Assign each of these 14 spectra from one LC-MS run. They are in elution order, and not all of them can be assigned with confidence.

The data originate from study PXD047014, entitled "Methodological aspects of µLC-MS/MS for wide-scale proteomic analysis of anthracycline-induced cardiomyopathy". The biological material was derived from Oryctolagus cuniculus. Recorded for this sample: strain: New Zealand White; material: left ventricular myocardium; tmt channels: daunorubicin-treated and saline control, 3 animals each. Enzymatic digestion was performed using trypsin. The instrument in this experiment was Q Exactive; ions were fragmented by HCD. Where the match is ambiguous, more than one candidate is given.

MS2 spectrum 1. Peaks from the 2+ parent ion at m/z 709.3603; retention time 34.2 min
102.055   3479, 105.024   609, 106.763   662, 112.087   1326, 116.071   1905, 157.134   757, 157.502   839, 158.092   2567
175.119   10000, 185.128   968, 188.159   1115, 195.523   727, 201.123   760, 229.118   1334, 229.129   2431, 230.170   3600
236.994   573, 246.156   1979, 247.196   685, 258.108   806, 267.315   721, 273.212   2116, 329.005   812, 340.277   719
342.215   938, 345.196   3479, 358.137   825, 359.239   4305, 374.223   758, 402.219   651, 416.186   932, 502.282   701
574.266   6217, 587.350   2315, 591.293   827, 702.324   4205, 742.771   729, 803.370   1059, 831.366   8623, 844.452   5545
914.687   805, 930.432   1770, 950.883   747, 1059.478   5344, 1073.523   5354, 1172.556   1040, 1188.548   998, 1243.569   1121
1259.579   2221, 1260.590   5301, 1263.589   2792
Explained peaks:
175.119 y1 +R
246.156 y2 +A
359.239 y3 +I
587.350 y5 +VE
844.452 y7 +QE
1073.523 y10 +GGN[+0.9840]
345.196 b1 +[+229.1629]-D
402.219 b2 +G
574.266 b4 +GN[+0.9840]
702.324 b5 +Q
831.366 b6 +E
930.432 b7 +V
1059.478 b8 +E
1172.556 b9 +I
158.092 y1-NH3
229.129 y2-NH3
342.215 y3-NH3
374.223 a2
803.370 a6
157.134 internal IA-CO
185.128 internal IA
201.123 internal EV-CO
229.118 internal EV
258.108 internal QE
358.137 internal GGN[+0.9840]Q
102.055 imm E
112.087 imm R-NH3
230.170 whole tag
Candidates:
- [+229.1629]-DGGN[+0.9840]QEVEIAR | 0.99
PTMs: a TMT 6/10/11-plex tag on the N-terminus and deamidation on N4; Formula: C55[13C]4H97N16[15N]O23; Precursor mass error: +0.9 ppm; Bond coverage: 9 of 10; Taxon: Oryctolagus cuniculus

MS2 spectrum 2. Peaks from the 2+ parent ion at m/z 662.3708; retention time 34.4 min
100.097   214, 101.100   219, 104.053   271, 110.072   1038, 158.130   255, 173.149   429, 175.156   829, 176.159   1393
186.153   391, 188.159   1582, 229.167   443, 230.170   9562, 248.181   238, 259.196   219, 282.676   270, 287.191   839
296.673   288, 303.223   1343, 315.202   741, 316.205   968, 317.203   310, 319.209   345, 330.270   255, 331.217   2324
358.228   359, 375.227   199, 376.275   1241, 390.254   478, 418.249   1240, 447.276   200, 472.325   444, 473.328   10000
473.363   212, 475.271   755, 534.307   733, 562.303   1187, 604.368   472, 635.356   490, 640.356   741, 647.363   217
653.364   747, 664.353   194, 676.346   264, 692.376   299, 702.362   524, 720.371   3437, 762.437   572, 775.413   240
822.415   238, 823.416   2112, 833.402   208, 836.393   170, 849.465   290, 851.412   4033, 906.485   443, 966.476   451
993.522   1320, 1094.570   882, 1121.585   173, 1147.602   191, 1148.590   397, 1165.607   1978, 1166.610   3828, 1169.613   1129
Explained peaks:
376.275 y1 +K[+229.1629]
473.328 y2 +P
604.368 y3 +M
762.437 y5 +TG
849.465 y6 +S
906.485 y7 +G
993.522 y8 +S
331.217 b1 +[+229.1629]-T
418.249 b2 +S
475.271 b3 +G
562.303 b4 +S
720.371 b6 +TG
851.412 b7 +M
702.362 b6-H2O
833.402 b7-H2O
303.223 a1
390.254 a2
447.276 a3
534.307 a4
692.376 a6
823.416 a7
653.364 precursor-H2O++
104.053 imm M
230.170 whole tag
Candidates:
- [+229.1629]-TSGSTGMPK[+229.1629] | 0.99
PTMs: a TMT 6/10/11-plex tag on the N-terminus and a TMT 6/10/11-plex tag on K9; Formula: C50[13C]8H100N12[15N]2O18S; Precursor mass error: +0.0 ppm; Bond coverage: 7 of 8; Taxon: Oryctolagus cuniculus

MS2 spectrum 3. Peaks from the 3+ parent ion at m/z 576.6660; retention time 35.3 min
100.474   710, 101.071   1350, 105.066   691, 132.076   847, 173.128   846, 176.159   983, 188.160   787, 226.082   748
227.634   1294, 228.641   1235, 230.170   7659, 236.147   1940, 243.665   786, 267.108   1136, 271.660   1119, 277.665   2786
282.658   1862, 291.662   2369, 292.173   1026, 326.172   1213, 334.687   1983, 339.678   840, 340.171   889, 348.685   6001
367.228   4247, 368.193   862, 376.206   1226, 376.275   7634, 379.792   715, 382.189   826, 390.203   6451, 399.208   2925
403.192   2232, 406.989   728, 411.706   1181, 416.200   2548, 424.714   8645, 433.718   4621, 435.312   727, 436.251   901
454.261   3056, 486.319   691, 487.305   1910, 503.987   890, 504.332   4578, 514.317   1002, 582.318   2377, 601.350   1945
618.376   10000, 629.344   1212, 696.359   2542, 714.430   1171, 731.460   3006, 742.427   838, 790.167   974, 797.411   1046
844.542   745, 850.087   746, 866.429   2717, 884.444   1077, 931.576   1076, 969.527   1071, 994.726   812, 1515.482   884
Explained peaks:
376.275 y1 +K[+229.1629]
504.332 y2 +Q
618.376 y3 +N
731.460 y4 +I
844.542 y5 +L
931.576 y6 +S
367.228 b1 +[+229.1629]-H
454.261 b2 +S
227.634 b2++
582.318 b3 +Q
291.662 b3++
696.359 b4 +N
348.685 b4++
797.411 b5 +T
399.208 b5++
884.444 b6 +S
486.319 y2-H2O
487.305 y2-NH3
601.350 y3-NH3
714.430 y4-NH3
436.251 b2-H2O
282.658 b3-H2O++
339.678 b4-H2O++
340.171 b4-NH3++
390.203 b5-H2O++
866.429 b6-H2O
433.718 b6-H2O++
101.071 imm Q
230.170 whole tag
Candidates:
- [+229.1629]-HSQNTSLINQK[+229.1629] | 0.99
PTMs: a TMT 6/10/11-plex tag on the N-terminus and a TMT 6/10/11-plex tag on K11; Formula: C68[13C]8H128N20[15N]2O23; Precursor mass error: +1.7 ppm; Bond coverage: 10 of 10; Taxon: Oryctolagus cuniculus

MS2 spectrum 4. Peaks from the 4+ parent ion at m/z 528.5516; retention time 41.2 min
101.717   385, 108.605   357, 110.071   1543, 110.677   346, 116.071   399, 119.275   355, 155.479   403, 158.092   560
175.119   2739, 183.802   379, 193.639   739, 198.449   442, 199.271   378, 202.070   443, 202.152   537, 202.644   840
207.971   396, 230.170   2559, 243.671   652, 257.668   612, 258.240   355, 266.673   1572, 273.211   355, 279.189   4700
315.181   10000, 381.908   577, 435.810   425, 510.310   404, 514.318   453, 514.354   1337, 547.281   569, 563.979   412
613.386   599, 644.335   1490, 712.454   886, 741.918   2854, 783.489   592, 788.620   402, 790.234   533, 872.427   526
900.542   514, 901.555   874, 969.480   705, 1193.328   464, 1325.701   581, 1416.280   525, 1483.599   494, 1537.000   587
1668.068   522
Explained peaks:
175.119 y1 +R
547.281 y5
644.335 y6 +P
872.427 y8 +PM
969.480 y9 +P
741.918 y12++ +GVK[+229.1629]
193.639 b1++ +[+229.1629]-R
257.668 b2++ +Q
315.181 b3++ +N[+0.9840]
158.092 y1-NH3
514.354 internal GVK[+229.1629]
230.170 whole tag
Candidates:
- [+229.1629]-RQN[+0.9840]GVK[+229.1629]PPMPTAAER | 0.90
PTMs: a TMT 6/10/11-plex tag on the N-terminus, deamidation on N3 and a TMT 6/10/11-plex tag on K6; Formula: C85[13C]8H157N25[15N]2O26S; Precursor mass error: +2.4 ppm; Bond coverage: 8 of 14

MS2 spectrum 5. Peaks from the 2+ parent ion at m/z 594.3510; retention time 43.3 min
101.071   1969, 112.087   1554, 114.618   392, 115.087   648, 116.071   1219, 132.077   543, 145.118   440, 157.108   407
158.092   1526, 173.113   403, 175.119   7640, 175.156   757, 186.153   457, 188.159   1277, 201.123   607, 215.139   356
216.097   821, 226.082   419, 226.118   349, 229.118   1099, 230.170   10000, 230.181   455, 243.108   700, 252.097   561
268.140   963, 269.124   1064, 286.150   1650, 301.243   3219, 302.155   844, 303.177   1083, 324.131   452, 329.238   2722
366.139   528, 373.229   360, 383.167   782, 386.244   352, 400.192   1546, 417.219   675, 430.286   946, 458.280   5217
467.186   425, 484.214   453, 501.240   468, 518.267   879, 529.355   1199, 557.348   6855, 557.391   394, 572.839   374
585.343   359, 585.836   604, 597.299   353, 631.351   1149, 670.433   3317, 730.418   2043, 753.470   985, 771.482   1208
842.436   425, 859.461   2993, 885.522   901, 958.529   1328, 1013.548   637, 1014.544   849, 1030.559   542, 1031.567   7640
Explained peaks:
175.119 y1 +R
303.177 y2 +Q
417.219 y3 +N
518.267 y4 +T
631.351 y5 +L
730.418 y6 +V
859.461 y7 +E
329.238 b1 +[+229.1629]-V
458.280 b2 +E
557.348 b3 +V
670.433 b4 +L
771.482 b5 +T
885.522 b6 +N
157.108 y1-H2O
158.092 y1-NH3
286.150 y2-NH3
400.192 y3-NH3
501.240 y4-NH3
842.436 y7-NH3
753.470 b5-H2O
301.243 a1
430.286 a2
529.355 a3
585.343 precursor-H2O++
585.836 precursor-NH3++
201.123 internal EV-CO
215.139 internal LT
216.097 internal TN
229.118 internal EV
243.108 internal NQ
101.071 imm Q
112.087 imm R-NH3
230.170 whole tag
Candidates:
- [+229.1629]-VEVLTNQR | 0.99
PTMs: a TMT 6/10/11-plex tag on the N-terminus; Formula: C48[13C]4H91N14[15N]O16; Precursor mass error: +0.1 ppm; Bond coverage: 7 of 7; Taxon: Oryctolagus cuniculus

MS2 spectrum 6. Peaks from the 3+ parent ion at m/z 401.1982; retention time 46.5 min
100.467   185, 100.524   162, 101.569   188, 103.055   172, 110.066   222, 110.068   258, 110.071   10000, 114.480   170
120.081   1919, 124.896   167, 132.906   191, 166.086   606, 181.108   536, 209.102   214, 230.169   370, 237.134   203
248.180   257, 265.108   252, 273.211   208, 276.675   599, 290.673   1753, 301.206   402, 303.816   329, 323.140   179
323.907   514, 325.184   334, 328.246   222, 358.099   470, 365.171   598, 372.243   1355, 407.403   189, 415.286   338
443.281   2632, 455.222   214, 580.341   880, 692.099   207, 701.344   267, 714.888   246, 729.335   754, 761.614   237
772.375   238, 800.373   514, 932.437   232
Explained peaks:
166.086 y1 +F
301.206 b1 +[+229.1629]-A
372.243 b2 +A
443.281 b3 +A
580.341 b4 +H
290.673 b4++
729.335 b5 +C[+45.9877]
365.171 b5++
800.373 b6 +A
273.211 a1
415.286 a3
701.344 a5
772.375 a6
181.108 internal AH-CO
209.102 internal AH
237.134 internal HV
358.099 internal AHC[+45.9877]
110.071 imm H
120.081 imm F
230.169 whole tag
Candidates:
- [+229.1629]-AAAHC[+45.9877]AHVF | 0.99
PTMs: a TMT 6/10/11-plex tag on the N-terminus and methylthio (MMTS) blocking on C5; Formula: C50[13C]4H81N14[15N]O12S2; Precursor mass error: -0.6 ppm; Bond coverage: 7 of 8; Taxon: Oryctolagus cuniculus

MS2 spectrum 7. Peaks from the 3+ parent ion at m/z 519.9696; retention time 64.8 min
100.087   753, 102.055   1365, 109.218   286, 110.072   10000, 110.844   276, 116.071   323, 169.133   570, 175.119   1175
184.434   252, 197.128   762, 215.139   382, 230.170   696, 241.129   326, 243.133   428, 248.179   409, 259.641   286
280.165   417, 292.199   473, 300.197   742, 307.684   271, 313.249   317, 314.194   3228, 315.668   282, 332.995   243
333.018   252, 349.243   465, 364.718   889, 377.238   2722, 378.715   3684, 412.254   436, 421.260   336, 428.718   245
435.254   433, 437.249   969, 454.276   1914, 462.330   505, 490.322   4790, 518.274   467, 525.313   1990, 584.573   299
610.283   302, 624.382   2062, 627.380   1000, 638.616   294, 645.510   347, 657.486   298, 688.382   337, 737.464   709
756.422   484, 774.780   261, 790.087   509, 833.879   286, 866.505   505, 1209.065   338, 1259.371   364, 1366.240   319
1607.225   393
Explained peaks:
175.119 y1 +R
518.274 y4 +PVM[+15.9949]
259.641 y4++
688.382 y6 +VA
377.238 b1 +[+229.1629]-F
490.322 b2 +L
627.380 b3 +H
314.194 b3++
756.422 b4 +E
378.715 b4++
435.254 b5++ +L
454.276 y4-CH4SO
525.313 y5-CH4SO
624.382 y6-CH4SO
737.464 y7-CH4SO
866.505 y8-CH4SO
349.243 a1
462.330 a2
169.133 internal PV-CO
197.128 internal PV
215.139 internal EL-CO
243.133 internal EL
102.055 imm E
110.072 imm H
230.170 whole tag
Candidates:
- [+229.1629]-FLHELVAPVM[+15.9949]R selected as M+1 | 0.85
- [+229.1629]-FLHELVAP[+15.9949]VMR selected as M+1 | 0.10
PTMs: a TMT 6/10/11-plex tag on the N-terminus and oxidation on M10; Formula: C69[13C]4H118N17[15N]O17S; Bond coverage: 7 of 10; Taxon: Oryctolagus cuniculus

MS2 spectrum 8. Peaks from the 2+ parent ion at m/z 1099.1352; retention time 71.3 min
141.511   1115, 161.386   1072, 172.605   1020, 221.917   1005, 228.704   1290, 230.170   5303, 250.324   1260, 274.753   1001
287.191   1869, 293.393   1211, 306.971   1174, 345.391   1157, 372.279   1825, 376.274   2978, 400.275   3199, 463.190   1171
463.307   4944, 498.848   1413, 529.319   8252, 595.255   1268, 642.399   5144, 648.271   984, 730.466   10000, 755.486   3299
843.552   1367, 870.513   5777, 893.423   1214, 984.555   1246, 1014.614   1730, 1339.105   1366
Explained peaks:
376.274 y1 +K[+229.1629]
463.307 y2 +S
730.466 y5 +PAV
843.552 y6 +L
1014.614 y8 +GN
287.191 b1 +[+229.1629]-G
400.275 b2 +I
529.319 b3 +E
642.399 b4 +I
755.486 b5 +L
870.513 b6 +N[+0.9840]
984.555 b7 +N
372.279 a2
230.170 whole tag
Candidates:
- [+229.1629]-GIEILN[+0.9840]NAQGNLPAVSK[+229.1629] | 0.90
PTMs: a TMT 6/10/11-plex tag on the N-terminus, deamidation on N6 and a TMT 6/10/11-plex tag on K17; Formula: C91[13C]8H167N23[15N]2O30; Precursor mass error: +1.8 ppm; Bond coverage: 12 of 16

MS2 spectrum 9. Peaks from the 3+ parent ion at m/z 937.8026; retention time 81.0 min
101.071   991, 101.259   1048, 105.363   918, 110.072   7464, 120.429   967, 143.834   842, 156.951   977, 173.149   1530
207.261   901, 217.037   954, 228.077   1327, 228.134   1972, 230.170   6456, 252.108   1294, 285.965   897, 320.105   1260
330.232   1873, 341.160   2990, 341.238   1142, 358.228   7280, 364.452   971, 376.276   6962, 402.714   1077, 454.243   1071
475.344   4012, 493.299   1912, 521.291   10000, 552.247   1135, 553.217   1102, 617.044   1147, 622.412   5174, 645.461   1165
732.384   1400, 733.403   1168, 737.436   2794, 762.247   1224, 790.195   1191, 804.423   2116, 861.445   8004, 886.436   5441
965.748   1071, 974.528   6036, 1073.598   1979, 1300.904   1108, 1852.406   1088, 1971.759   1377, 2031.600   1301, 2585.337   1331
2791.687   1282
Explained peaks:
376.276 y1 +K[+229.1629]
475.344 y2 +V
622.412 y3 +F
737.436 y4 +D
886.436 y5 +C[+45.9877]
358.228 b1 +[+229.1629]-Q
521.291 b2 +Y
804.423 b4 +PW
861.445 b5 +G
974.528 b6 +I
1073.598 b7 +V
330.232 a1
493.299 a2
228.134 internal VQ
252.108 internal NH
341.160 internal PWG
454.243 internal PWGI
101.071 imm Q
110.072 imm H
230.170 whole tag
Candidates:
- [+229.1629]-QYPWGIVQVENENHC[+45.9877]DFVK[+229.1629] selected as M+2 | 0.98
PTMs: a TMT 6/10/11-plex tag on the N-terminus, methylthio (MMTS) blocking on C15 and a TMT 6/10/11-plex tag on K19; Formula: C121[13C]8H191N29[15N]2O35S2; Bond coverage: 11 of 18; Taxon: Oryctolagus cuniculus

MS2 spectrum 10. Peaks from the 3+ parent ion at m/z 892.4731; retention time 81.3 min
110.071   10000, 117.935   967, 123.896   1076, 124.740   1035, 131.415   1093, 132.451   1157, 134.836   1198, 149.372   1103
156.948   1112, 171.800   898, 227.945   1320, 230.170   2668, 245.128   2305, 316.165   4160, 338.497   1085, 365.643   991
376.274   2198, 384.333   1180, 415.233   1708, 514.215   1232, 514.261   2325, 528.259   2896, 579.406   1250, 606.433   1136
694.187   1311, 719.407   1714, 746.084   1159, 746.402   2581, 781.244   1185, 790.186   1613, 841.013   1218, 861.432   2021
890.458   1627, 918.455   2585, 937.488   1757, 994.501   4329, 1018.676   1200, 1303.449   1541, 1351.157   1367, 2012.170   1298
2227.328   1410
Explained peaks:
376.274 y1 +K[+229.1629]
719.407 y4 +DEV
937.488 y6 +SM
994.501 y7 +G
746.402 b5
861.432 b6 +N[+0.9840]
918.455 b7 +G
528.259 b8++ +H
890.458 a7
316.165 internal PFA
415.233 internal PFAV
110.071 imm H
230.170 whole tag
Candidates:
- [+229.1629]-VNTAMN[+0.9840]GHLPFAVVGSMDEVK[+229.1629] | 0.90
PTMs: a TMT 6/10/11-plex tag on the N-terminus, deamidation on N6 and a TMT 6/10/11-plex tag on K21; Formula: C112[13C]8H193N27[15N]2O35S2; Precursor mass error: +4.1 ppm; Bond coverage: 8 of 20; Taxon: Oryctolagus cuniculus

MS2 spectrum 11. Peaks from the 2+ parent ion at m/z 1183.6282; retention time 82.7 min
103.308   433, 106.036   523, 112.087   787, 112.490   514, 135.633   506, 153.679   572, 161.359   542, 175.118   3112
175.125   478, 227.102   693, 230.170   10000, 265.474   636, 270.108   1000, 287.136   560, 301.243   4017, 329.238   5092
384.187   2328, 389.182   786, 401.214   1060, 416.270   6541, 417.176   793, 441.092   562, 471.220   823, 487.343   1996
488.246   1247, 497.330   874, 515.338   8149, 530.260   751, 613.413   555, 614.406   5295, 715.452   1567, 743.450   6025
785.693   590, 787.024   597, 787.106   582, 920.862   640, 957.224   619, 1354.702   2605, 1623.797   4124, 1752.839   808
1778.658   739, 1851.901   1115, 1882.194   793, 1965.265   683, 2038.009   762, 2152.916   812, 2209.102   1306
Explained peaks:
175.118 y1 +R
401.214 y3 +PE
488.246 y4 +S
1354.702 y12
1623.797 y15 +PGN[+0.9840]
1752.839 y16 +E
1851.901 y17 +V
2038.009 y19 +SV
329.238 b1 +[+229.1629]-V
416.270 b2 +S
515.338 b3 +V
614.406 b4 +V
743.450 b5 +E
287.136 y2-NH3
384.187 y3-NH3
471.220 y4-NH3
497.330 b3-H2O
301.243 a1
487.343 a3
715.452 a5
227.102 internal EP
270.108 internal PGN[+0.9840]
417.176 internal PGN[+0.9840]F
530.260 internal PGN[+0.9840]FI
112.087 imm R-NH3
230.170 whole tag
Candidates:
- [+229.1629]-VSVVEPGN[+0.9840]FIAATSLYSPER | 0.85
PTMs: a TMT 6/10/11-plex tag on the N-terminus and deamidation on N8; Formula: C104[13C]4H169N24[15N]O34; Precursor mass error: +2.1 ppm; Bond coverage: 9 of 19; Taxon: Oryctolagus cuniculus

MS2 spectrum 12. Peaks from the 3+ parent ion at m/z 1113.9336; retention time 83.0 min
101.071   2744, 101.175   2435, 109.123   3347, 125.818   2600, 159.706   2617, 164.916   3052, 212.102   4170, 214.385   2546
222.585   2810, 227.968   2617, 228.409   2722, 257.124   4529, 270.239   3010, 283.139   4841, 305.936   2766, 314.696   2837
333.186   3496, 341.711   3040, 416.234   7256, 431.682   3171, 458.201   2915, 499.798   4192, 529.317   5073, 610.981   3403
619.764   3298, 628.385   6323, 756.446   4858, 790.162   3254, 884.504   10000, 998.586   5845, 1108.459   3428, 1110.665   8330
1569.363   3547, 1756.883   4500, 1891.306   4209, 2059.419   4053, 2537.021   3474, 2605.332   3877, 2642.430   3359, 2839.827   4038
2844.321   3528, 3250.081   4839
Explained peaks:
333.186 y3 +SAR
1756.883 y17
416.234 b2 +[+229.1629]-AD
529.317 b3 +I
628.385 b4 +V
756.446 b5 +Q
884.504 b6 +Q
1110.665 b8 +LL
257.124 internal QGA
283.139 internal PNA
101.071 imm Q
Candidates:
- [+229.1629]-ADIVQQLLQQGASPNAATTSGYTPLHLSAR selected as M+2 | 0.90
PTMs: a TMT 6/10/11-plex tag on the N-terminus; Formula: C142[13C]4H238N41[15N]O47; Bond coverage: 8 of 29; Taxon: Oryctolagus cuniculus

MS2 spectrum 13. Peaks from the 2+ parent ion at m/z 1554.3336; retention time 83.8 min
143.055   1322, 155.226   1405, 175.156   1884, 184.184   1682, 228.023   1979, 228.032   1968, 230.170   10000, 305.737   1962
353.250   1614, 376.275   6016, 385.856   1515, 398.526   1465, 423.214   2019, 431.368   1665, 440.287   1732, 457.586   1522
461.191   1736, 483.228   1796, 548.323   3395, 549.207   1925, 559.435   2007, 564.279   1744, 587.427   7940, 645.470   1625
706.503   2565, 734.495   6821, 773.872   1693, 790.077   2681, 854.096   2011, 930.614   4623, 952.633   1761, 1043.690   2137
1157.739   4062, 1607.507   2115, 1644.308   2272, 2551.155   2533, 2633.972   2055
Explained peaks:
376.275 y1 +K[+229.1629]
548.323 y3 +GD
587.427 b1 +[+229.1629]-K[+229.1629]
734.495 b2 +F
930.614 b4 +PV
1043.690 b5 +L
1157.739 b6 +N
559.435 a1
706.503 a2
230.170 whole tag
Candidates:
- [+229.1629]-K[+229.1629]FPVLNPATEEQ[+0.9840]IC[+45.9877]LIEEGDK[+229.1629] | 0.70
- [+229.1629]-K[+229.1629]FPVLNPATEEQIC[+45.9877]LIEEGDK[+229.1629] selected as M+1 | 0.10

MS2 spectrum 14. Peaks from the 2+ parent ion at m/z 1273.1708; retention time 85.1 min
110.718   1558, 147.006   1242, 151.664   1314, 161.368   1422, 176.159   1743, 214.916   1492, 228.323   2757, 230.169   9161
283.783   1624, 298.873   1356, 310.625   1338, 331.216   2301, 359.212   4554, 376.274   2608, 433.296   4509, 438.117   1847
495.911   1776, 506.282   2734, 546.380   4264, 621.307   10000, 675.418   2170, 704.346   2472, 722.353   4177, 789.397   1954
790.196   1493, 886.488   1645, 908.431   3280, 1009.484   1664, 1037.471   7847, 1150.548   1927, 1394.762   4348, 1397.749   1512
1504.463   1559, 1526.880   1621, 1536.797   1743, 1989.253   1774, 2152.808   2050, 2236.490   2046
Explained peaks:
376.274 y1 +K[+229.1629]
433.296 y2 +G
546.380 y3 +L
675.418 y4 +E
1394.762 y11
359.212 b1 +[+229.1629]-E
506.282 b2 +F
621.307 b3 +D
722.353 b4 +T
908.431 b5 +W
1037.471 b6 +E
1150.548 b7 +L
704.346 b4-H2O
331.216 a1
1009.484 a6
230.169 whole tag
Candidates:
- [+229.1629]-EFDTWELPSVSTTFELGK[+229.1629] selected as M+1 | 0.99
PTMs: a TMT 6/10/11-plex tag on the N-terminus and a TMT 6/10/11-plex tag on K18; Formula: C112[13C]8H180N22[15N]2O36; Bond coverage: 11 of 17; Taxon: Oryctolagus cuniculus